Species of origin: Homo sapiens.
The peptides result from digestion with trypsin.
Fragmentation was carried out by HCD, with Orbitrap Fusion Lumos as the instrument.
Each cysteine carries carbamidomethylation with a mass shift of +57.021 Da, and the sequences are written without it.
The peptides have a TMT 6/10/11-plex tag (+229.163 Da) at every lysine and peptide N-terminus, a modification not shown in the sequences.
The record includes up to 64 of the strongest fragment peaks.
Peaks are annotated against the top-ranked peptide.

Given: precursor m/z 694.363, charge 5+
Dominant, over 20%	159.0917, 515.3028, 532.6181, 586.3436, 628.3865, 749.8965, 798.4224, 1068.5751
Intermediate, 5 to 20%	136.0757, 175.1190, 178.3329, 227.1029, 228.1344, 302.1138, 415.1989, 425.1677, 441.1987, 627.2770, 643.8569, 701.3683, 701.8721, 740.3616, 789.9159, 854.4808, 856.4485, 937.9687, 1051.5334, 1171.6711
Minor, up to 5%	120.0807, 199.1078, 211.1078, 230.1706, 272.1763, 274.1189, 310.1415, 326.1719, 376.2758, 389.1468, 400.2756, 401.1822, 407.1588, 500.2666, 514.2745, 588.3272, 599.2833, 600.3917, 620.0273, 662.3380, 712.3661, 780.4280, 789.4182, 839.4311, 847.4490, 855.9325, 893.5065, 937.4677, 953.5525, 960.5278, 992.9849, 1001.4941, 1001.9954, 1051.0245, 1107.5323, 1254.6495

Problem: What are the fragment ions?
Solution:
136.0757 immonium Y
159.0917 immonium W
175.1190 y1
199.1078 internal PE-CO
227.1029 internal PE
228.1344 internal VQ
230.1706 whole tag
274.1189 internal DW-CO
302.1138 internal DW
310.1415 internal DPP
326.1719 internal DIP
400.2756 b2
401.1822 internal VDW
407.1588 internal QYD
415.1989 internal DWI
425.1677 internal DPPD
441.1987 internal PEVD
500.2666 y10+++
515.3028 b3
532.6181 y11+++
586.3436 y7++
588.3272 y4
600.3917 a4
627.2770 internal PEVDW
628.3865 b4
643.8569 y8++
701.3683 y9++
701.8721 y9++ M+1
740.3616 internal PEVDWI
749.8965 y10++
789.4182 y11-H2O++
789.9159 y11-NH3++
798.4224 y11++
854.4808 b6
855.9325 y12++
937.4677 y13++
937.9687 y13++ M+1
953.5525 b7
992.9849 y14-NH3++
1001.4941 y14++
1001.9954 y14++ M+1
1051.0245 y15++
1051.5334 y15++ M+1
1068.5751 b8
1171.6711 y7
1254.6495 b9

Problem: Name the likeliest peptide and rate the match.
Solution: GLDIPEVDWIVQYDPPDDPKEYIHR
Confidence in the match: 99%

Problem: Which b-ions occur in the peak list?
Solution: b2, b3, b4, b6, b7, b8 and b9.

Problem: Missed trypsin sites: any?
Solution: 1 missed, following K20.